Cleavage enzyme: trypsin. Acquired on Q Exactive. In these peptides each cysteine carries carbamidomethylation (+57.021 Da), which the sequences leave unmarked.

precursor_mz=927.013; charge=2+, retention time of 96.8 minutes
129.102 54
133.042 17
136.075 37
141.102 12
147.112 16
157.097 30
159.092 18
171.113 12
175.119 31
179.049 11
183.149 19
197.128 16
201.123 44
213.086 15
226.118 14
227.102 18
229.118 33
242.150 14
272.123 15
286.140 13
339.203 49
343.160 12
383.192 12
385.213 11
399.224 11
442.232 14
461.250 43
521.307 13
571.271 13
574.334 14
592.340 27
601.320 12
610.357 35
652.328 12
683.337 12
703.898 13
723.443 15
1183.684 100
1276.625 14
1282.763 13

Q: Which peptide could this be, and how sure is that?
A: GDLGVEVPLQTVAIWQK
Probability: 99%

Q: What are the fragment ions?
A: 129.102 [y1-H2O], 147.112 [y1], 159.092 [immonium W], 286.140 [b3], 339.203 [internal-PLQ], 343.160 [b4], 399.224 [internal-LGVE], 442.232 [b5], 461.250 [y3], 571.271 [b6], 574.334 [y4], 592.340 [y10++], 610.357 [internal-PLQTVA], 652.328 [b7-H2O], 1183.684 [y10]

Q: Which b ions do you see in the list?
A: b3, b4, b5 and b6.

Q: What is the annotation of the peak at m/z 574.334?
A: m/z 574.334 is due to y4, that is, the last 4 residues (IWQK), charge 1+.